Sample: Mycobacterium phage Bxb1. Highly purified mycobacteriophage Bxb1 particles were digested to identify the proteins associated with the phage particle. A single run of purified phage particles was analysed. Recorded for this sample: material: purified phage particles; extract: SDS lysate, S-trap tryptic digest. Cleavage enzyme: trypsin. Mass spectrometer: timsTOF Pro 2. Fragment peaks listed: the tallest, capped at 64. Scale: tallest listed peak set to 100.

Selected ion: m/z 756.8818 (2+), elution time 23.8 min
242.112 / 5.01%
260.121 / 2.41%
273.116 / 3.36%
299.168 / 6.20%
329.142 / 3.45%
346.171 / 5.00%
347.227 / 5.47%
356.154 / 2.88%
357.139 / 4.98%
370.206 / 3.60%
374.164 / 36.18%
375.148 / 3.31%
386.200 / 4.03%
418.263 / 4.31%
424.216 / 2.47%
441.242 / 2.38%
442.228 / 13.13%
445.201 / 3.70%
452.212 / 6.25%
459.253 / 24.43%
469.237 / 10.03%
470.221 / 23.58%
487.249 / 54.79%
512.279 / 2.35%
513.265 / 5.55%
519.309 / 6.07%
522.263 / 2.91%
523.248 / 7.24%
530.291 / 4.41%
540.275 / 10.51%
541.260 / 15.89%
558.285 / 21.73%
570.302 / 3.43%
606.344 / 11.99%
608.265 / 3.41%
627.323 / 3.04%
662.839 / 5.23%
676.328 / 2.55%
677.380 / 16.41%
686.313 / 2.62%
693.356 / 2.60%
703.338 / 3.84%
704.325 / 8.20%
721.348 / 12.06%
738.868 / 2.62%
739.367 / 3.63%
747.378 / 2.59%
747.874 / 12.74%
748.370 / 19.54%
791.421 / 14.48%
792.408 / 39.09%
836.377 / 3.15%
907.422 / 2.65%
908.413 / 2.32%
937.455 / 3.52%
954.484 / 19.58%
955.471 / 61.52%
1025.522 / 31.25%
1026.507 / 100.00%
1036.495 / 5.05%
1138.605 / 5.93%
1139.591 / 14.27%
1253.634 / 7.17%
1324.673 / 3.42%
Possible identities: {"TSANIAYN[+0.9840]ASTATVK": "almost certain, 99%"}
Precursor error: +1.5 ppm | Intensity explained: 80% | From protein: Major capsid protein (14, Q9B0A7) | Neutral mass: 1511.749 Da
Ion assignments: y3 at 347.227, y4 at 418.263, y5 at 519.309, y6 at 606.344, y7 at 677.380, y8 at 792.408, y9 at 955.471, y10 at 1026.507, y11 at 1139.591, y11^2+ at 570.302, y12 at 1253.634, y12^2+ at 627.323, y13 at 1324.673, y13^2+ at 662.839, b3 at 260.121, b4 at 374.164, b5 at 487.249, b6 at 558.285, b7 at 721.348, b8 at 836.377, b9 at 907.422, y9-H2O at 937.455, b3-H2O at 242.112, b4-H2O at 356.154, b4-NH3 at 357.139, b5-H2O at 469.237, b5-NH3 at 470.221, b6-H2O at 540.275, b6-NH3 at 541.260, b7-H2O at 703.338, b7-NH3 at 704.325, a4 at 346.171, a5 at 459.253, a6 at 530.291, a7 at 693.356, precursor-H2O^2+ at 747.874, precursor-NH3^2+ at 748.370, int. SAN at 273.116, int. ANI at 299.168, int. ANIA at 370.206, int. N[+0.9840]AST at 375.148, int. SANI at 386.200